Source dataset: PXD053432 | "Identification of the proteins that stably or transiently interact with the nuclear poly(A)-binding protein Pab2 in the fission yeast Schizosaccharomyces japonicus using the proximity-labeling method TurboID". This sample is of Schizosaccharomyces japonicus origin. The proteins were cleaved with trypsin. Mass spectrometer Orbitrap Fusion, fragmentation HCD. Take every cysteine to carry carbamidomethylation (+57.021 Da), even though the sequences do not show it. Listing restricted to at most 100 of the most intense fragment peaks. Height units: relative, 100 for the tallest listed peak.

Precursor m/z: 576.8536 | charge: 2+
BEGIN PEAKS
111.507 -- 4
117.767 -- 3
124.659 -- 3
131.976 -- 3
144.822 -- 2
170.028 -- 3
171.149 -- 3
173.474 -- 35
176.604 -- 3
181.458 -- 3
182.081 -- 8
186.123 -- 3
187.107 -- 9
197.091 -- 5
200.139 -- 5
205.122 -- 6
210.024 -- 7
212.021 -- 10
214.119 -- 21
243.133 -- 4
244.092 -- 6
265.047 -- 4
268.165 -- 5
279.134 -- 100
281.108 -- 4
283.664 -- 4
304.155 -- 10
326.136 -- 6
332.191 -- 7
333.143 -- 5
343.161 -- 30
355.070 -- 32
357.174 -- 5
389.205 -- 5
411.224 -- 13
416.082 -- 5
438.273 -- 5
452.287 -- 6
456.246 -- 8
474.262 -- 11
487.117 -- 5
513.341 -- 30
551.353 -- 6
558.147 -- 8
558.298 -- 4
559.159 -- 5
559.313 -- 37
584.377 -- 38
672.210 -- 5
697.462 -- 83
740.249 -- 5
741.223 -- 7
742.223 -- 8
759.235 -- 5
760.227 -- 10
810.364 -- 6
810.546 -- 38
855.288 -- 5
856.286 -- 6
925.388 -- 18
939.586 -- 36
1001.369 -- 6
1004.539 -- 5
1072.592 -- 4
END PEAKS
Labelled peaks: y5 513.341; y6 +A 584.377; y7 +I 697.462; y8 +I 810.546; y9 +E 939.586; b2 +VN 214.119; b3 +E 343.161; b4 +I 456.246; b2-NH3 197.091; b3-NH3 326.136; a2 186.123; internal PAV 268.165
Ranking:
1. VNEIIAPAVVK 0.99
Calculated mass: 1151.6914 Da | Error: +1.1 ppm | Backbone bonds with an ion: 5 of 10 | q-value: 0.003 | Observed mass: 1151.693 Da | Peptide ends: one end was not made by the enzyme